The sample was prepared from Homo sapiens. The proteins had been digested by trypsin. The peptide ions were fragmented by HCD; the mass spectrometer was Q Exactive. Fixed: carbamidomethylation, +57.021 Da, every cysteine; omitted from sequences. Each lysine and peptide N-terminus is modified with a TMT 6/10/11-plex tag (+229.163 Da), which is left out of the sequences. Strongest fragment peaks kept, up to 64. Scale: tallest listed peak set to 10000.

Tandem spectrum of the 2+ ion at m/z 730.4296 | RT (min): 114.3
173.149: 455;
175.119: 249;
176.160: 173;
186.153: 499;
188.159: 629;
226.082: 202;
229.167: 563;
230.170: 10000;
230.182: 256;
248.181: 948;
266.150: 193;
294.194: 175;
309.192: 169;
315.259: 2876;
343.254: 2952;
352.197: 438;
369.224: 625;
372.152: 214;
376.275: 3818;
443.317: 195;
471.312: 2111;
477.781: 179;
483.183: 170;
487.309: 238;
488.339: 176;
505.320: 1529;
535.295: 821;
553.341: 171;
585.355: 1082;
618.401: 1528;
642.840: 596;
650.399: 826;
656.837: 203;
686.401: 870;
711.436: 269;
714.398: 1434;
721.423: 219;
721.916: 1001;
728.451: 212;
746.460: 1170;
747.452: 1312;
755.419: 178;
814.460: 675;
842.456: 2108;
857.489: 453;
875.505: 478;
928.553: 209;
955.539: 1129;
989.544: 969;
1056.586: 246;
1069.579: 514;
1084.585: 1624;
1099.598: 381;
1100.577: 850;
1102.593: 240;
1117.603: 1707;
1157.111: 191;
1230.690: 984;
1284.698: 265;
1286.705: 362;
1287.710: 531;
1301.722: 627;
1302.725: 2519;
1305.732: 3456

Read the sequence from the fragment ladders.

For the precursor at m/z 730.4296 in charge state 2+, the neutral mass is 1458.845 Da.

y-ion ladder, read starting at the C-terminus, from H2O plus a proton (19.018):
y1 376.275: +357.257 = K(+229.16)
y2 505.320: +129.045 = E
y3 618.401: +113.081 = L/I
y4 746.460: +128.059 = Q
y5 875.505: +129.045 = E
y6 989.544: +114.039 = N
y7 1117.603: +128.059 = Q
Subtract the last y ion from the whole peptide (MH+): 342.25 = L/I with the terminal +229.16

b series, reading in from the N-terminus, initial value a proton (1.007):
b1 343.254: +342.247 = L/I with the terminal +229.16
b2 471.312: +128.058 = Q
b3 585.355: +114.043 = N
b4 714.398: +129.043 = E
b5 842.456: +128.058 = Q
b6 955.539: +113.083 = L/I
b7 1084.585: +129.046 = E
Subtracting water and the last b ion from MH+: 357.26 = K(+229.16)

So the match is IQNEQLEK, and its mass works out to 1458.845 Da. The masses do not tell L from I, so that choice is not read from the ladders.

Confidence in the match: secure
Annotated peaks: tag ion 230.170 | a1 315.259 | b1 343.254 | int QNE 372.152 | y1 376.275 | a2 443.317 | b2 471.312 | y2-H2O 487.309 | y2 505.320 | b3 585.355 | y3 618.401 | a4 686.401 | b4 714.398 | parent-H2O^2+ 721.423 | parent-NH3^2+ 721.916 | y4-H2O 728.451 | y4 746.460 | a5 814.460 | b5 842.456 | y5-H2O 857.489 | y5 875.505 | b6 955.539 | y6 989.544 | a7 1056.586 | b7 1084.585 | y7-H2O 1099.598 | y7-NH3 1100.577 | y7 1117.603